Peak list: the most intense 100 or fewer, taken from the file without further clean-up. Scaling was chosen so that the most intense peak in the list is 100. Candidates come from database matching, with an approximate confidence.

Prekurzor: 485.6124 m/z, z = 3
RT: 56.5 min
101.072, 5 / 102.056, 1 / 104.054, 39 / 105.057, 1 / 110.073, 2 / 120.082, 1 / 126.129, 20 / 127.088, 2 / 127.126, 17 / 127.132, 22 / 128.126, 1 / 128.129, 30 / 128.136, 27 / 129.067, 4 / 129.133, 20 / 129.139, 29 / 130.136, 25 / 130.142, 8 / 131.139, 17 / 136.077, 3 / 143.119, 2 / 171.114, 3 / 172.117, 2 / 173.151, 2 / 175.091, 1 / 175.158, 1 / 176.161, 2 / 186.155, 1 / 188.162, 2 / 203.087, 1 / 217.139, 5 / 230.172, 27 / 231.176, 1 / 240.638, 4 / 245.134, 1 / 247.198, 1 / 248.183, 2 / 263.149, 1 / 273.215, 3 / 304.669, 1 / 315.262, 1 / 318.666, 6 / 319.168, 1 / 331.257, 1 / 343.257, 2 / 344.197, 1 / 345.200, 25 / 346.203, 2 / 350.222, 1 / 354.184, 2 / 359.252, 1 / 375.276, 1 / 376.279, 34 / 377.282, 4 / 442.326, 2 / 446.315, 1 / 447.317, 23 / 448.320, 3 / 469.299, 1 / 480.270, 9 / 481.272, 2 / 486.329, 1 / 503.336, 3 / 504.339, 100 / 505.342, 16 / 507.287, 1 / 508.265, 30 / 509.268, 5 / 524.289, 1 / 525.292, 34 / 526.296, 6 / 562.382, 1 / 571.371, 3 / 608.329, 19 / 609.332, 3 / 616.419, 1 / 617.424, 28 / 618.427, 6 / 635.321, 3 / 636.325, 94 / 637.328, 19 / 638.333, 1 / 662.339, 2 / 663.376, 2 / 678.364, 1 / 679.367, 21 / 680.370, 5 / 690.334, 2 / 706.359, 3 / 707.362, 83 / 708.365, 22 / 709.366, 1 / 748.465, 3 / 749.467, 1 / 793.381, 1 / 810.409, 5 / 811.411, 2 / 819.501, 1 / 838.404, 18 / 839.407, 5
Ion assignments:
376.279: y(1) +K(+229.16)
447.317: y(2) +A
504.339: y(3) +G
617.424: y(4) +L
748.465: y(5) +M
819.501: y(6) +A
345.200: b(1) +(+229.16)-D
508.265: b(2) +Y
636.325: b(3) +Q
707.362: b(4) +A
838.404: b(5) +M
359.252: y(1)-NH3
486.329: y(3)-H2O
690.334: b(4)-NH3
480.270: a(2)
608.329: a(3)
679.367: a(4)
810.409: a(5)
129.067: GA internal
143.119: LG-CO internal
171.114: LG internal
175.091: AM-CO internal
203.087: AM internal
217.139: ML-CO internal
245.134: ML internal
101.072: Imm-Q
104.054: Imm-M
136.077: Imm-Y
230.172: intact tag
126.129: tag reporter
127.126: tag reporter
127.132: tag reporter
128.126: tag reporter
128.129: tag reporter
128.136: tag reporter
129.133: tag reporter
129.139: tag reporter
130.136: tag reporter
130.142: tag reporter
131.139: tag reporter
105.057: Imm-M isotope
231.176: intact tag isotope
346.203: b(1) isotope
377.282: y(1) isotope
448.320: y(2) isotope
481.272: a(2) isotope
505.342: y(3) isotope
509.268: b(2) isotope
609.332: a(3) isotope
618.427: y(4) isotope
637.328: b(3) isotope
638.333: b(3) 2nd isotope
680.370: a(4) isotope
708.365: b(4) isotope
709.366: b(4) 2nd isotope
749.467: y(5) isotope
811.411: a(5) isotope
839.407: b(5) isotope
Top candidate: (+229.16)-DYQAMLGAK(+229.16)
Confidence: 99%
Modifications: a TMT 6/10/11-plex tag on the N-terminus and a TMT 6/10/11-plex tag on K9; Mass error: +10.2 ppm; Stretches of unproven order: none

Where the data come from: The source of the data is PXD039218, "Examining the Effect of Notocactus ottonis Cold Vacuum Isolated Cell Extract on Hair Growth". Experimental condition: organism: Mus musculus; material: skin; treatment: vehicle (propylene glycol, ethanol, water); time: 1 week; fraction: 4. The proteins were cleaved with trypsin. Instrument = Q Exactive; fragmentation = HCD.